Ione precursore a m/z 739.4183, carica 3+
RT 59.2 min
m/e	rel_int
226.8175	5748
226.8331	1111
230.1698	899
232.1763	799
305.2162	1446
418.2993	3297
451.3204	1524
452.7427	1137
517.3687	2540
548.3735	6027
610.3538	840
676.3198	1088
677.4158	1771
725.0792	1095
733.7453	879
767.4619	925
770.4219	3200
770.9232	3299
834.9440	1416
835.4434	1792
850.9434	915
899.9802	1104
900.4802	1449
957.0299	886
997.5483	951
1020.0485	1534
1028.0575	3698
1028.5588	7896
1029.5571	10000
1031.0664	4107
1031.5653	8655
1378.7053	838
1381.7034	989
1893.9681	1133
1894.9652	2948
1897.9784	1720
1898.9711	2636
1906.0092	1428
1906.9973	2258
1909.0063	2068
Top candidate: (tmtpro)-LVYSTETGRIDEPK(tmtpro)
Assignment confidence: confident
Competing matches: none found
Modifications: a TMTpro tag on the N-terminus and a TMTpro tag on K14; Molecular formula: C86[13C]14H164N20[15N]4O31; Mass error: -0.7 ppm; Explained intensity: 33%; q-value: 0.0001; Precursor neutral mass: 2215.233 Da
Fragment annotation:
- 451.3204: y1 +K(tmtpro)
- 548.3735: y2 +P
- 677.4158: y3 +E
- 610.3538: y8 2+
- 899.9802: y13 2+
- 418.2993: b1 +(tmtpro)-L
- 517.3687: b2 +V
- 767.4619: b4 +YS
- 997.5483: b6 +TE
- 770.4219: b11 2+
- 834.9440: b12 2+ +E
- 733.7453: p-NH3 3+
- 305.2162: intact tag
- 770.9232: b11 2+ iso1
- 835.4434: b12 2+ iso1
- 900.4802: y13 2+ iso1

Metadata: Digest: trypsin. Spectra from Orbitrap Fusion Lumos.